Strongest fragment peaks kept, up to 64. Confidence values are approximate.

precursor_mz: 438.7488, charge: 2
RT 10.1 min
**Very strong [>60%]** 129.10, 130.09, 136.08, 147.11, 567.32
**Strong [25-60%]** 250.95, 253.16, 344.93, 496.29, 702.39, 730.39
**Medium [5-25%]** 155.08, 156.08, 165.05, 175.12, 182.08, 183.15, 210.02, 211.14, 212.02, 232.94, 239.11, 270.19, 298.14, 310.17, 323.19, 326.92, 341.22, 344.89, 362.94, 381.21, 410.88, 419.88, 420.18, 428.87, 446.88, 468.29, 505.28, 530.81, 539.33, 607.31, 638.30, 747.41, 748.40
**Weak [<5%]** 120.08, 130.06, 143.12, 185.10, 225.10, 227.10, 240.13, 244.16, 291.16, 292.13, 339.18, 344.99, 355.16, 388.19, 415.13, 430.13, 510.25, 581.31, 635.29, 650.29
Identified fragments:
* 147.11 = y1 +K
* 310.17 = y2 +Y
* 381.21 = y3 +A
* 607.31 = y5 +PE
* 270.19 = b2 +IR
* 496.29 = b4 +PE
* 567.32 = b5 +A
* 730.39 = b6 +Y
* 129.10 = y1-H2O
* 130.09 = y1-NH3
* 253.16 = b2-NH3
* 240.13 = b4-NH3^2+
* 468.29 = a4
* 539.33 = a5
* 702.39 = a6
* 227.10 = PE internal
* 298.14 = PEA internal
* 136.08 = imm Y
Best candidate: IRPEAYK, 0.99
Calculated mass: 875.4865 Da | Mass error: -3.9 ppm

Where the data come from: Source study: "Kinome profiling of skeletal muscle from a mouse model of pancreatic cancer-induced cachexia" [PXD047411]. Sample species: Mus musculus. Conditions of this sample: strain: C57BL/6J; material: quadriceps muscle; extract: multiplexed kinase inhibitor bead enrichment. The sample was digested using trypsin. The instrument was Q Exactive HF, and the fragmentation method was HCD.